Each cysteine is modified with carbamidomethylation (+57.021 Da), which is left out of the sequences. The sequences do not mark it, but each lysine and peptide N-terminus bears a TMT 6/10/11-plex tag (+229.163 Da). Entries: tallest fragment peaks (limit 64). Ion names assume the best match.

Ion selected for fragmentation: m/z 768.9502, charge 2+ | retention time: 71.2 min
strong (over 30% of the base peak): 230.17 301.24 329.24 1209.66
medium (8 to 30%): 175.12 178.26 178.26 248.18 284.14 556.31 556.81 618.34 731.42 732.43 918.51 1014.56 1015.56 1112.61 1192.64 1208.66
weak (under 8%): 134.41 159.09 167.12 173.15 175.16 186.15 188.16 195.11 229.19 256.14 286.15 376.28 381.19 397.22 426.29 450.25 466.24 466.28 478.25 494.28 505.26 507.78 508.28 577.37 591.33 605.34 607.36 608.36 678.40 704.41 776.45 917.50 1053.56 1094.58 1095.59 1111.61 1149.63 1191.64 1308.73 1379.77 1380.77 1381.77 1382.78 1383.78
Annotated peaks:
175.12	y1
505.26	y4
618.34	y5
731.42	y6
917.50	y7
1014.56	y8
507.78	y8^2
1111.61	y9
556.31	y9^2
1208.66	y10
329.24	b1
426.29	b2
286.15	y2-NH3
1094.58	y9-NH3
1191.64	y10-NH3
301.24	a1
381.19	int. PPW
397.22	int. PWL
478.25	int. PPPW
494.28	int. PPWL
591.33	int. PPPWL
607.36	int. PPWLI
678.40	int. PPWLIA
704.41	int. PPPWLI
159.09	immonium W
230.17	tag ion
Best hit: VPPPWLIAMQR (99%)
PTMs: only the fixed ones | Formula: C70[13C]4H118N17[15N]O15S | Precursor mass error: +0.6 ppm | Cleavages seen: 8 of 10

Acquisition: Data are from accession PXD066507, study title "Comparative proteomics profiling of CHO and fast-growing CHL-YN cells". The origin of the sample is Cricetulus griseus. Recorded for this sample: tmt channels: CHO-K1-IgG cells, CHL-YN-IgG cells, lung tissue (triplicates); fraction: 23. The digest was prepared with trypsin. Acquisition details: instrument Orbitrap Fusion Lumos, fragmentation HCD.